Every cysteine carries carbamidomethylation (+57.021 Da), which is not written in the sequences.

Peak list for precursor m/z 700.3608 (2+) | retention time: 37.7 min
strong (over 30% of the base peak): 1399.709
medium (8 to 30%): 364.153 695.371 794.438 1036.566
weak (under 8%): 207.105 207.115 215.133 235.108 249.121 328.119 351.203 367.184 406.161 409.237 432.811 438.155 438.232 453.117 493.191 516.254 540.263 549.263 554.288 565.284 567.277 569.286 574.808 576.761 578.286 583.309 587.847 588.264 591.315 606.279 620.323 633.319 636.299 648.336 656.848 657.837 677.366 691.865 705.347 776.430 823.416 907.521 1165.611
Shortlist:
1. SFEEIVKESFGK: confident, 99%
Mods: none | Formula: C64H98N14O21 | Backbone bonds with an ion: 9 of 11 | Precursor neutral mass: 1398.707 Da | Order not shown by the fragments: F10-K12
Labelled peaks:
  207.12 a2
  235.11 b2
  351.20 y3
  364.15 b3
  406.16 internal FEE
  438.23 y4
  493.19 b4
  516.25 b9-H2O++
  549.26 y5-H2O
  567.28 y5
  578.29 a5
  583.31 y10++
  588.26 b5-H2O
  606.28 b5
  648.34 y11-NH3++
  656.85 y11++
  677.37 y6-H2O
  695.37 y6
  705.35 b6
  776.43 y7-H2O
  794.44 y7
  907.52 y8
  1036.57 y9
  1165.61 y10
  1399.71 precursor

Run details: This one is from Brucella abortus. The digestion used trypsin. Instrument | timsTOF Pro.